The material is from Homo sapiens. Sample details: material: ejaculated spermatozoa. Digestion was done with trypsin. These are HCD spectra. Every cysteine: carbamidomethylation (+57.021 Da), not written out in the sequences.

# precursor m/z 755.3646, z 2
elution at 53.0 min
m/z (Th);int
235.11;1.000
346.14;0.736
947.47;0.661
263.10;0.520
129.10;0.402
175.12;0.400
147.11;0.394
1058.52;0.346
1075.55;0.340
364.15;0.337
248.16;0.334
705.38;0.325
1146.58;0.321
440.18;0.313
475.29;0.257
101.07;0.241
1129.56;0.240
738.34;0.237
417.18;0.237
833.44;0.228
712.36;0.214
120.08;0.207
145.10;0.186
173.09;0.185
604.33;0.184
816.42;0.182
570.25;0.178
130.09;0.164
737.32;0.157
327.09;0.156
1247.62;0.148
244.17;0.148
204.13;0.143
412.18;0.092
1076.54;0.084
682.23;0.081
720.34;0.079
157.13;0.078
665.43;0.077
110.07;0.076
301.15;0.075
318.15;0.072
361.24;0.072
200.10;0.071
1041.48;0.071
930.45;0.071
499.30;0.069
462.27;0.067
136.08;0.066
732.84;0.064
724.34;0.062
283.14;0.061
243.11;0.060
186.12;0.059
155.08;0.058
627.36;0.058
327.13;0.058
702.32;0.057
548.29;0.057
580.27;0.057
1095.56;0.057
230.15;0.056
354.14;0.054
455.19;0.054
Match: DFTAQNQTENLTK
How sure: 99%
PTMs: none
Calculated monoisotopic mass: 1508.7107 Da
Backbone bonds with an ion: 11 of 12
Source protein: Sperm-associated antigen 17 (SPAG17, Q6Q759)
Organism: Homo sapiens
Measured neutral mass: 1508.715 Da
Peaks accounted for: 235.11 [a2] | 346.14 [b3-18] | 947.47 [y8] | 263.10 [b2] | 129.10 [y1-18] | 147.11 [y1] | 1058.52 [y9-17] | 1075.55 [y9] | 364.15 [b3] | 248.16 [y2] | 705.38 [y6] | 1146.58 [y10] | 475.29 [y4] | 101.07 [Imm-Q] | 1129.56 [y10-17] | 417.18 [b4-18] | 833.44 [y7] | 120.08 [Imm-F] | 145.10 [int(TA-28)] | 173.09 [int(TA)] | 604.33 [y5] | 816.42 [y7-17] | 130.09 [y1-17] | 1247.62 [y11] | 301.15 [int(TAQ)] | 361.24 [y3] | 200.10 [int(AQ)] | 930.45 [y8-17] | 283.14 [int(TAQ-18)] | 243.11 [int(QN)] | 155.08 [int(TA-18)] | 230.15 [y2-18]